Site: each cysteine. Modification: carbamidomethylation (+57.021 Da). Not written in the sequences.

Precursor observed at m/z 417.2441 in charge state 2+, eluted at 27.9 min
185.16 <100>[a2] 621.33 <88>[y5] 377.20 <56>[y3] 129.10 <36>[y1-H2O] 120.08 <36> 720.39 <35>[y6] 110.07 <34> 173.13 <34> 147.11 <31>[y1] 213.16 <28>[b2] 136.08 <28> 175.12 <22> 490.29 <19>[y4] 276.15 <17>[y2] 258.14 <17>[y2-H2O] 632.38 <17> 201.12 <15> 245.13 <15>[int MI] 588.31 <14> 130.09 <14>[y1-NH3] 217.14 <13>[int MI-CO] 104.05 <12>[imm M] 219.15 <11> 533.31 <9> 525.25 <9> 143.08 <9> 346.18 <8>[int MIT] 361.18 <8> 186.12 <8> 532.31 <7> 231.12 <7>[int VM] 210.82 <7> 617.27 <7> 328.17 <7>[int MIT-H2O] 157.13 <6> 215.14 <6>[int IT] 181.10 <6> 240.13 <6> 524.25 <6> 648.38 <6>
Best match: IVMITEK
Conf.: confident, 99%
Competing matches: nothing close
PTMs: none; Molecular formula: C37H68N8O11S; Precursor mass error: +1.0 ppm; Matched intensity: 63%; Residues the ladder does not order: none

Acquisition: Taxonomy: Actinia fragacea. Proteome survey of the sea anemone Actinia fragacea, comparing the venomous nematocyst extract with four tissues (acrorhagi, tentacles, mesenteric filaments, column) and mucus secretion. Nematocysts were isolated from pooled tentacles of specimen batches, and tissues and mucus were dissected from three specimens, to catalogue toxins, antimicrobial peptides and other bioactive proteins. Conditions of this sample: material: nematocysts; extract: SDT buffer protein extract, trypsin digest. Digested with trypsin. The instrument used was Q Exactive HF.